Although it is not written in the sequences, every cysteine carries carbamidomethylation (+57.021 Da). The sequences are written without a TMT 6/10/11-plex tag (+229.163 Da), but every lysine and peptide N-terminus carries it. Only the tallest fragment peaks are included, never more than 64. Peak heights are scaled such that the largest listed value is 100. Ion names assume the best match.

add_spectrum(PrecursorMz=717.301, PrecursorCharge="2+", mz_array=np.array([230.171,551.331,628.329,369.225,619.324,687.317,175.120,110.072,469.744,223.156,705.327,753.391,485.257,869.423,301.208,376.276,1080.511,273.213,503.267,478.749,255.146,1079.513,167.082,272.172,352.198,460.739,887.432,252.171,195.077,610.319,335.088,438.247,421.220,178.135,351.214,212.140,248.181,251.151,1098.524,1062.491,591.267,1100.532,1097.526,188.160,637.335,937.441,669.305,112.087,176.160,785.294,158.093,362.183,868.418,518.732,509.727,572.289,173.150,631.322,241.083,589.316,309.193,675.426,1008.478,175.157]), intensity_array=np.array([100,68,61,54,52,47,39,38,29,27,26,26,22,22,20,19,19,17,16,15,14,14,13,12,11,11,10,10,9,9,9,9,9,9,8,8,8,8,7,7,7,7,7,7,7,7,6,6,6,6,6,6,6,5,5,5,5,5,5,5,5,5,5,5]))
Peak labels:
175.12,y1+ +R
272.17,y2+ +P
369.23,y3+ +P
301.21,b1+ +A
785.29,b5+
158.09,y1-NH3+
255.15,y2-NH3+
351.21,y3-H2O+
352.20,y3-NH3+
438.25,y4-H3PO4+
551.33,y5-H3PO4+
753.39,y7-H3PO4+
868.42,y8-H3PO4+
485.26,b3-H3PO4+
572.29,b4-H3PO4+
687.32,b5-H3PO4+
273.21,a1+
112.09,imm(R-NH3)
230.17,cleaved tag
Match: AS[Phospho]DSDLS[Phospho]PPR (95%)
Modified residues: phosphorylation on S2 and phosphorylation on S7 | Molecular formula: C50[13C]4H91N14[15N]O26P2 | Theoretical neutral mass: 1432.5839 Da | Share of listed intensity explained: 45% | Backbone bonds with an ion: 5 of 9 | Protein: BUD13 homolog (Bud13, Q8R149) | Protein positions: 370-379 | Organism: Mus musculus | Neutral mass: 1432.587 Da | Order not shown by the fragments: S2-D5, L6-S7

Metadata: Origin (species): Mus musculus. Sample conditions: strain: C57BL/6J; material: pancreatic islets.